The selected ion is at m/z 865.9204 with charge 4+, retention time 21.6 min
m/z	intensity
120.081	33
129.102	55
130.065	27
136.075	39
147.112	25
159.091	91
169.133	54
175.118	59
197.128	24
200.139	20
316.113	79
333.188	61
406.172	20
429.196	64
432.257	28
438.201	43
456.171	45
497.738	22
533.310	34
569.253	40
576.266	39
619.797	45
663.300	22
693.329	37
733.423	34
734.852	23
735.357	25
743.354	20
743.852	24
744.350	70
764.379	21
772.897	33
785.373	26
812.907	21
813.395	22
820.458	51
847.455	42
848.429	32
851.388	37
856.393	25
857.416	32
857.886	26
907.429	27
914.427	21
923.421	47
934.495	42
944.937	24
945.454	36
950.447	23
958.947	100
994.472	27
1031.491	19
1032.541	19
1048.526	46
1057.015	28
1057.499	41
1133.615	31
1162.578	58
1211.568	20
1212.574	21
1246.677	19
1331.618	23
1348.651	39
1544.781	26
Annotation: 175.118 [y1 +R] | 333.188 [y3 +GT] | 432.257 [y4 +V] | 533.310 [y5 +T] | 733.423 [y7 +SL] | 820.458 [y8 +S] | 934.495 [y9 +N] | 1048.526 [y10 +N] | 1162.578 [y11 +N] | 1348.651 [y12 +W] | 1544.781 [y14 +PV] | 772.897 [y14^2] | 907.429 [b8] | 994.472 [b9 +S] | 497.738 [b9^2] | 619.797 [b11^2 +PF] | 693.329 [b12^2 +F] | 743.852 [b13^2 +T] | 851.388 [b15^2 +TN] | 923.421 [b17^2 +SG] | 958.947 [b18^2 +A] | 1057.015 [b20^2 +PV] | 1031.491 [y10-NH3] | 1331.618 [y12-NH3] | 764.379 [y14-NH3^2] | 120.081 [b2-NH3^2] | 734.852 [b13-H2O^2] | 735.357 [b13-NH3^2] | 785.373 [b14-H2O^2] | 914.427 [b17-H2O^2] | 950.447 [b18-NH3^2] | 169.133 [internal PV-CO] | 197.128 [internal PV] | 159.091 [W immonium]
Candidate sequences:
* VRPSSAH[Carbamidomethyl]DSPFFTTNSGAPVWNNNSSLTVGTR (toss-up, 45%)
* VRPSSAHD[Carbamidomethyl]SPFFTTNSGAPVWNNNSSLTVGTR (long shot, 20%)
The fragments leave the site open.
Neutral mass: 3459.652 Da

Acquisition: The origin of the sample is Arabidopsis thaliana. The study looks for proteins that interact with QQS during Arabidopsis pollen development. Anther proteins from wild type and from plants overexpressing tagged QQS (35S:QQS-Flag or 35S:QQS-GFP) at flower stages 12-15 were immunoprecipitated with anti-Flag or GFP-Trap beads and analysed by mass spectrometry. Recorded for this sample: material: anthers; time: flower stage 12-15; extract: immunoprecipitate. The proteins had been digested by trypsin. For these measurements the instrument was LTQ and fragmentation was done by HCD.